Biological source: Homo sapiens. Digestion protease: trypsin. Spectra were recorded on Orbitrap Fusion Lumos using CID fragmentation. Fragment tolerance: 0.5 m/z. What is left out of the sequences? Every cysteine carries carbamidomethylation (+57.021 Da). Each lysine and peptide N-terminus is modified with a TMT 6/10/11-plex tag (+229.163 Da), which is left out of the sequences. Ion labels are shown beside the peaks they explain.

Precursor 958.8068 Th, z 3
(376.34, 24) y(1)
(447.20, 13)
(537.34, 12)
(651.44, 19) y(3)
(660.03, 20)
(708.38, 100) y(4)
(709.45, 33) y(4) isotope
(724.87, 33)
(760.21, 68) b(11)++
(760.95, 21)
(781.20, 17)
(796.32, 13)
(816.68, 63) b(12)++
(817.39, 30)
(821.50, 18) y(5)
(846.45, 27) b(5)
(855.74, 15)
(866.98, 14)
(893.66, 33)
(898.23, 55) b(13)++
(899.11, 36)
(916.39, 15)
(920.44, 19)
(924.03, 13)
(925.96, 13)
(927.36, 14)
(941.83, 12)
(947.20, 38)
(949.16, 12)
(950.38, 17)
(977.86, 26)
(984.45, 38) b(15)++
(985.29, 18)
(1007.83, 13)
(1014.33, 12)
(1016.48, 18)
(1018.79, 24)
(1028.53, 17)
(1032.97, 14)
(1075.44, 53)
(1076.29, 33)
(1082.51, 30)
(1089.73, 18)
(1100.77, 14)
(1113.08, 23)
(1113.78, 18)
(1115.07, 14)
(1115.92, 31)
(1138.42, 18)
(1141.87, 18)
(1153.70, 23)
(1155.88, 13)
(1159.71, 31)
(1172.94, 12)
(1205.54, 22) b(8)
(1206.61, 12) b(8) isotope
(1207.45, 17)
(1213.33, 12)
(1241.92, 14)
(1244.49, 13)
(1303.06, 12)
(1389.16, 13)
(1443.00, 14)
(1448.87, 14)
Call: NLQTCMEVLEALYDGSLGDCK (fairly high)
Modified residues: only the fixed ones; Chemical formula: C116[13C]8H202N28[15N]2O41S3; Theoretical neutral mass: 2873.4015 Da; Explained intensity: 32%; Bonds covered: 10 of 20; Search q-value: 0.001; Protein: N-alpha-acetyltransferase 15, NatA auxiliary subunit (NAA15, Q9BXJ9); Taxon: Homo sapiens; Order not shown by the fragments: N1-C5, M6-V8, L9-A11, D14-G15, D19-C20